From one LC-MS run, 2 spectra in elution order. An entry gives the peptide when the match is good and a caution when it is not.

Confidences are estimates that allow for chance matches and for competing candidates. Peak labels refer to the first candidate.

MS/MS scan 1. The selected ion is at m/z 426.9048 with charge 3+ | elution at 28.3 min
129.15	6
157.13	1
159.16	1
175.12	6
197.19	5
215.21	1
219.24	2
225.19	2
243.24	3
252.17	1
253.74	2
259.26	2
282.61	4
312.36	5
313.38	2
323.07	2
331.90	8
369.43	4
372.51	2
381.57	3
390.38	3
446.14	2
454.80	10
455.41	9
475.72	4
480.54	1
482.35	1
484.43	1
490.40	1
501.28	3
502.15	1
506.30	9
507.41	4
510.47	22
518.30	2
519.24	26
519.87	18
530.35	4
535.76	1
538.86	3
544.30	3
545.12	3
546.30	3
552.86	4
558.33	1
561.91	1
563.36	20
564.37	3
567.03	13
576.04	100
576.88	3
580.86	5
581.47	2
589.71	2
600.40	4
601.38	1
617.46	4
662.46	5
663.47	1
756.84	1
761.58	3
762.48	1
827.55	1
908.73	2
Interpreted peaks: y9++ 576.04, y8++ 519.24, y8-H2O++ 510.47, y4 563.36, y9-H2O++ 567.03, y7++ 454.80, y3 506.30, y5++ 331.90, y1 175.12, y5 662.46, y2 312.36, b5 617.46, b5-NH3 600.40, y3 isotope 507.41, b9++ 552.86, y6 761.58, y4-NH3 546.30, y4 isotope 564.37, b4-NH3 501.28, b2-NH3 225.19, b4-NH3 isotope 502.15, y6 isotope 762.48, y5 isotope 663.47, b5-NH3 isotope 601.38
Ranking:
#1 KLEFVVGH[Carbamidomethyl]HR 50%
#2 KLEFVVGHH[Carbamidomethyl]R 25%
Neutral mass: 1277.693 Da

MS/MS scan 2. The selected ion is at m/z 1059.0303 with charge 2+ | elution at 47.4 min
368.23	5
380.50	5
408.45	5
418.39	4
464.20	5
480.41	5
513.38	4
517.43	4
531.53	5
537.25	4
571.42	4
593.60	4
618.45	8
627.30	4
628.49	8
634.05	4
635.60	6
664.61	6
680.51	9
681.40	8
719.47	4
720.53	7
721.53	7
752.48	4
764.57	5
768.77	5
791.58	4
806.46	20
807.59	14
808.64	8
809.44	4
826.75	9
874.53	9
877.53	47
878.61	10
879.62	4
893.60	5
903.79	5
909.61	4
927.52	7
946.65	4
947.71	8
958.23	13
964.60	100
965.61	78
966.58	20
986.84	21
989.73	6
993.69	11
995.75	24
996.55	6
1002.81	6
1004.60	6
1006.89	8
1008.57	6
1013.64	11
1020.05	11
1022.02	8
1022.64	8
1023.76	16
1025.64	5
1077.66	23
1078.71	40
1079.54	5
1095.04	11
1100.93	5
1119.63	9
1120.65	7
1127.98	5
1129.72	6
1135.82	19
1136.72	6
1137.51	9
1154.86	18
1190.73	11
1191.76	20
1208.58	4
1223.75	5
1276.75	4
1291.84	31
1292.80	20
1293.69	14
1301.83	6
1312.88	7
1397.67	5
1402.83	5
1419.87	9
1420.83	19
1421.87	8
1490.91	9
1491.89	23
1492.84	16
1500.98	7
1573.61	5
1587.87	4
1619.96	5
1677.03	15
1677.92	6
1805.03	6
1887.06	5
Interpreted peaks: y9 964.60, y9 isotope 965.61, y8 877.53, y12 1291.84, y10 1077.66, y12 isotope 1292.80, y7 806.46, y11 1190.73, y8 isotope 878.61, y13 1419.87, b9-H2O 680.51, y14 1490.91, b12-H2O 1022.64, y5 618.45, b11 927.52, y13-NH3 1402.83, b14-NH3 1223.75, y4-H2O 513.38, y6 719.47, y3 418.39, b11-H2O 909.61, b8 627.30
Ranking:
#1 GAGQGAGQAQTLISASTSLE[Carbamidomethyl]GR 70%
Neutral mass: 2116.046 Da

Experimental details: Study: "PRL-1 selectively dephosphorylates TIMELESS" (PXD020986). The biological source of the sample is Drosophila melanogaster. tagged TIM or PER with kinases, plus PRL-1 or PRL-1 dsRNA. Sample conditions: strain: S2; material: cells, immunoprecipitated gel band. The digestion used trypsin. The peptide ions were fragmented by CID; the mass spectrometer was LTQ Orbitrap Elite. MS2 resolution: low (0.5 m/z tolerance).